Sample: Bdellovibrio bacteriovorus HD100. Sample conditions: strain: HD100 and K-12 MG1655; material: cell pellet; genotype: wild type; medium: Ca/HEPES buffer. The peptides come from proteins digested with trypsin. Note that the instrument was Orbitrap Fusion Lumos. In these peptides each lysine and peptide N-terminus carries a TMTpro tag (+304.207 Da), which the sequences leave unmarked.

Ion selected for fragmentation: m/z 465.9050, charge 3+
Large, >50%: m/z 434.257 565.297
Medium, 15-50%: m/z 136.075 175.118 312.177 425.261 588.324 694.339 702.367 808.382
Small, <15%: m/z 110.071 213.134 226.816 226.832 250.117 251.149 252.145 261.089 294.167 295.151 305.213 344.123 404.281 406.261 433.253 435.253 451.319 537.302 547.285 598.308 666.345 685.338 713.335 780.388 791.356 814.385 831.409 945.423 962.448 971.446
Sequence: EMENYLHR [almost certain]
Modified residues: only the fixed ones; Formula: C54[13C]7H95N15[15N]2O18S; Theoretical neutral mass: 1394.6937 Da; Intensity explained: 87%; Cleavages seen: 7 of 7; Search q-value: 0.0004; From protein: RNA helicase (Bd1370, Q6MN90); Residues: 381-388; Species: Bdellovibrio bacteriovorus; Measured neutral mass: 1394.693 Da
Peak identities: 110.071 = imm. H, 136.075 = imm. Y, 175.118 = y(1), 213.134 = y(3)^2, 251.149 = LH internal, 261.089 = ME internal, 294.167 = y(2)-18, 295.151 = y(2)-17, 305.213 = whole tag, 312.177 = y(2), 406.261 = a(1), 425.261 = y(3), 434.257 = b(1), 537.302 = a(2), 547.285 = b(2)-18, 565.297 = b(2), 588.324 = y(4), 666.345 = a(3), 685.338 = y(5)-17, 694.339 = b(3), 702.367 = y(5), 780.388 = a(4), 791.356 = b(4)-17, 808.382 = b(4), 814.385 = y(6)-17, 831.409 = y(6), 945.423 = y(7)-17, 962.448 = y(7), 971.446 = b(5)